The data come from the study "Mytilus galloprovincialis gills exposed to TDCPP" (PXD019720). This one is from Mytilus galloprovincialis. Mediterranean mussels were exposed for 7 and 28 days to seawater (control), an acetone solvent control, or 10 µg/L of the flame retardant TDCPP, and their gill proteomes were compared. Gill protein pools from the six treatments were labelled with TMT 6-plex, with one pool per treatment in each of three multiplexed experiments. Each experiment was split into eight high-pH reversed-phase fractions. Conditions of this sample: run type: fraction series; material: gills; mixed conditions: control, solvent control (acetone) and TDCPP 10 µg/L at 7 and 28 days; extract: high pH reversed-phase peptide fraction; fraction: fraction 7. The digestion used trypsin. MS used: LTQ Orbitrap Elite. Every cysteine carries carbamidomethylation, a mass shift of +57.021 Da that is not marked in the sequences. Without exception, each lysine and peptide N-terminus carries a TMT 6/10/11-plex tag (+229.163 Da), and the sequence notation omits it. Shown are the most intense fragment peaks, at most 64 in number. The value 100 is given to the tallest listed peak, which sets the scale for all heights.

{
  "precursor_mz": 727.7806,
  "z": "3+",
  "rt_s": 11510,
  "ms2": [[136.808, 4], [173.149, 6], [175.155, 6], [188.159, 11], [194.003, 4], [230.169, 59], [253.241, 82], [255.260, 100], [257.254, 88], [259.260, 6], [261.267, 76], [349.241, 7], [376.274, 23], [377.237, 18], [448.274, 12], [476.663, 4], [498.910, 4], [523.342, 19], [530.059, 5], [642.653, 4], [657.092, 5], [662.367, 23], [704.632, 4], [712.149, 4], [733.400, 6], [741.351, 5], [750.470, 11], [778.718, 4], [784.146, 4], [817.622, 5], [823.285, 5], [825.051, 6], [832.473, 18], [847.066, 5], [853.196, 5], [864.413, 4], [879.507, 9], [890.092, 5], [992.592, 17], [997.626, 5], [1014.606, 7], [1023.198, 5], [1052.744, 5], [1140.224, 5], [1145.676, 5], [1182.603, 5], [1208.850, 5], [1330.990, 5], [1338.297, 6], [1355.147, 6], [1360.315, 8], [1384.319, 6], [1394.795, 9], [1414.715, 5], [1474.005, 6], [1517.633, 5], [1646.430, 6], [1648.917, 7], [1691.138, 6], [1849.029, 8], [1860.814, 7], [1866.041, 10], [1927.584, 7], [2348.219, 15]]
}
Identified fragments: 376.274 y1 +K; 523.342 y2 +F; 750.470 y4 +NL; 879.507 y5 +E; 992.592 y6 +L; 377.237 b1 +F; 448.274 b2 +A; 662.367 b4 +VD; 733.400 b5 +A; 832.473 b6 +V; 349.241 a1; 230.169 whole tag
Proposed peptide: FAVDAVKLENLFK
Confidence in the match: confident, 99%
Chemical formula: C95[13C]12H172N19[15N]3O25
Calculated mass: 2180.3178 Da
Bond coverage: 10 of 12
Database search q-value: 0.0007
Protein's organism: Mytilus galloprovincialis
Precursor neutral mass: 2180.320 Da